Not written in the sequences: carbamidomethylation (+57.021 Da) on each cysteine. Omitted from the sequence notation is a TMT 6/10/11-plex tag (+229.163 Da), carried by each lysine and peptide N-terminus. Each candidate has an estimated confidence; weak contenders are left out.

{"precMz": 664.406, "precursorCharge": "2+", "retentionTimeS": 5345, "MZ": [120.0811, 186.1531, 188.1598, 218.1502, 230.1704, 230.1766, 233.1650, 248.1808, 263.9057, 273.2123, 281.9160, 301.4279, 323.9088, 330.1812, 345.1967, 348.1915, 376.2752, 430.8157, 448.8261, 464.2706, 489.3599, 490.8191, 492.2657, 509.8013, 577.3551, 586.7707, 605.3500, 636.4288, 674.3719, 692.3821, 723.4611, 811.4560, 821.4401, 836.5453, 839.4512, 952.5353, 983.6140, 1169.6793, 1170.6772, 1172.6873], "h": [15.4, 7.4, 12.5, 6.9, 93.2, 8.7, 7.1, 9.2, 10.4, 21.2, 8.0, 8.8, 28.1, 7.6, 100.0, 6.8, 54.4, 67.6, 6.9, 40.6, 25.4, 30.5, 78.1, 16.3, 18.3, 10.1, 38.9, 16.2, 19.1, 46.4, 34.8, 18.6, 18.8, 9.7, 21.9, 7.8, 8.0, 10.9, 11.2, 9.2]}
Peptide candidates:
1) DFISFIK, 99%
Explained intensity: 70%
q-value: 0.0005
Taxon: Mus musculus
Observed mass: 1326.797 Da
Explained peaks: 376.2752 [y1+] | 489.3599 [y2+] | 636.4288 [y3+] | 723.4611 [y4+] | 836.5453 [y5+] | 983.6140 [y6+] | 345.1967 [b1+] | 492.2657 [b2+] | 605.3500 [b3+] | 692.3821 [b4+] | 839.4512 [b5+] | 952.5353 [b6+] | 674.3719 [b4-H2O+] | 821.4401 [b5-H2O+] | 464.2706 [a2+] | 577.3551 [a3+] | 811.4560 [a5+] | 330.1812 [int(FIS-H2O)] | 348.1915 [int(FIS)] | 120.0811 [F immonium] | 230.1704 [tag ion]

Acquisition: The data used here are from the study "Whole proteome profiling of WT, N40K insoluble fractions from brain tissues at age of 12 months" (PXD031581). In terms of species, the sample is from Mus musculus. Sample conditions: run type: fraction series; material: hippocampus; time: 12 months of age; extract: RIPA-insoluble fraction (8 M urea, 2% SDS); tmt mix: wild type and N40K transgenic; fraction: 32. The proteins had been digested by trypsin. Precursors were fragmented using HCD; instrument: Q Exactive HF.